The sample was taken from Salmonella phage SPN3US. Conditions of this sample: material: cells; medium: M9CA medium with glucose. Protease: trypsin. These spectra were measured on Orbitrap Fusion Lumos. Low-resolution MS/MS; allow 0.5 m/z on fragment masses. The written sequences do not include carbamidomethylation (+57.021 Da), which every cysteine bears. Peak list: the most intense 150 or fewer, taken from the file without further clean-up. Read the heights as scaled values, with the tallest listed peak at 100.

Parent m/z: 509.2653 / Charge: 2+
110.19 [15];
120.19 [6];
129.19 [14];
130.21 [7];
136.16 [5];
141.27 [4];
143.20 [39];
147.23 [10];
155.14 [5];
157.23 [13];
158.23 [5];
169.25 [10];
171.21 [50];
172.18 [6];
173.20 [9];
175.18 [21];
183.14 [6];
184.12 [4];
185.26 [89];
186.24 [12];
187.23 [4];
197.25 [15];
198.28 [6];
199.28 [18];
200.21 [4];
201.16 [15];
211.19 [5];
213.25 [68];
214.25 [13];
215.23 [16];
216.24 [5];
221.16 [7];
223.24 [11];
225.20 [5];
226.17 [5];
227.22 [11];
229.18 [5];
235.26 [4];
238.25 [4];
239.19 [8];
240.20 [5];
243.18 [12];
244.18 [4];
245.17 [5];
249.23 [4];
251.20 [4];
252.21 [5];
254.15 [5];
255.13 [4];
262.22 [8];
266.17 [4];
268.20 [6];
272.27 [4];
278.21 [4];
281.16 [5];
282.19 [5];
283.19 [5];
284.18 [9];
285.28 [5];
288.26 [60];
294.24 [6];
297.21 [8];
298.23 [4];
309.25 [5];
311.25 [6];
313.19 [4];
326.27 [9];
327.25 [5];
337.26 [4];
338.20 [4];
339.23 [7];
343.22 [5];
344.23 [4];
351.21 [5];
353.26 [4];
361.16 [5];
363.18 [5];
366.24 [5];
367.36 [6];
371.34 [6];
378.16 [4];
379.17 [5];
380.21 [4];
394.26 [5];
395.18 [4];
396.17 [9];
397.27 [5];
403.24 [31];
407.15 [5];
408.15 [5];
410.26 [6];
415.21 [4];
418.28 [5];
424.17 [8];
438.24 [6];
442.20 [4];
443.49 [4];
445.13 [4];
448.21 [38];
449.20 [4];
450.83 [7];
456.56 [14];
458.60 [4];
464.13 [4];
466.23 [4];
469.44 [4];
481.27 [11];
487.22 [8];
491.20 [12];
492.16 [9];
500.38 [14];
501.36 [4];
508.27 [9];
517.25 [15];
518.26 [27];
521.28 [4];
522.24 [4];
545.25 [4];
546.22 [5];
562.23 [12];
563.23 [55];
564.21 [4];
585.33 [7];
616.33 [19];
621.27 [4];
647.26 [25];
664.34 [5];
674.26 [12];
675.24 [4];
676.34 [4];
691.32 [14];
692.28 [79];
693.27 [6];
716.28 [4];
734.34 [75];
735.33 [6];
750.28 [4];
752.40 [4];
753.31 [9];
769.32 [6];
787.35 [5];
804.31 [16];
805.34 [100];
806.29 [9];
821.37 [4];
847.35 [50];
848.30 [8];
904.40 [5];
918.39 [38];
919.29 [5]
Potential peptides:
1. VALSEN(deam)DLR	0.95
Elemental formula: C42H72N12O17 | Monoisotopic mass: 1016.5138 Da | Mass error: +2.2 ppm | Intensity explained: 27% | Cleavages seen: 8 of 8 | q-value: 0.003 | Observed mass: 1016.516 Da | Residues the ladder does not order: none
Peak annotations: 143.20: a2, 171.21: b2, 175.18: y1, 266.17: b3-H2O, 284.18: b3, 288.26: y2, 353.26: b4-H2O, 371.34: b4, 403.24: y3, 424.17: y7++, 518.26: y4, 647.26: y5, 734.34: y6, 735.33: y6 13C, 847.35: y7, 848.30: y7 13C, 918.39: y8, 919.29: y8 13C